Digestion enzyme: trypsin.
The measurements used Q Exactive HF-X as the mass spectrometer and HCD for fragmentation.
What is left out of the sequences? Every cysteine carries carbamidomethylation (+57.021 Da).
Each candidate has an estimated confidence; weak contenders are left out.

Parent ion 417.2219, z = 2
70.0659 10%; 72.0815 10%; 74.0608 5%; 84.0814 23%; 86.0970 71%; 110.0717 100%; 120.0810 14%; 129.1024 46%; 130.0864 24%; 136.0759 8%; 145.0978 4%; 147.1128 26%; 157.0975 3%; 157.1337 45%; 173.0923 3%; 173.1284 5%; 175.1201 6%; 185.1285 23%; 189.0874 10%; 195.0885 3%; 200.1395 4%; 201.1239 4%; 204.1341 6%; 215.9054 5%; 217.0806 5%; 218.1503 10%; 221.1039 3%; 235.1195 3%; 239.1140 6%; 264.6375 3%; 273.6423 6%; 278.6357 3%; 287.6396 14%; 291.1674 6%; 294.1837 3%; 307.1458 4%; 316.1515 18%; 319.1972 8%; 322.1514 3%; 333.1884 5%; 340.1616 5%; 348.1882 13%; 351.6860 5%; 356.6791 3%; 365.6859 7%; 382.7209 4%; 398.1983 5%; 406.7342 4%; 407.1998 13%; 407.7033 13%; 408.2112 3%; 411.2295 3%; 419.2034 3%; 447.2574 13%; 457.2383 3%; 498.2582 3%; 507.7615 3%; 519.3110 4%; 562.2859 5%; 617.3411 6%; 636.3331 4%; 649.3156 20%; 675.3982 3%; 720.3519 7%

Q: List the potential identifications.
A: LASDVGSGK
Confidence: 0.99
Other contenders: none

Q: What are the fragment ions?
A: immonium L/I at 86.0970, y1-H2O+ at 129.1024, a2+ at 157.1337, y1+ at 147.1128, y1-NH3+ at 130.0864, immonium K-NH3 at 84.0814, b2+ at 185.1285, y7+ at 649.3156, y5+ at 447.2574, y4+ at 348.1882, immonium V at 72.0815, y8+ at 720.3519, y2+ at 204.1341, y3+ at 291.1674, y6+ at 562.2859, VG internal at 157.0975

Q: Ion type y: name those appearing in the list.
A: y1, y2, y3, y4, y5, y6, y7 and y8.

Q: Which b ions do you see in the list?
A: b2.

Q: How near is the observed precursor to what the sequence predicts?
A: With a calculated m/z of 417.2218, the error comes to +0.2 ppm.

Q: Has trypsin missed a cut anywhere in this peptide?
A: No site was missed.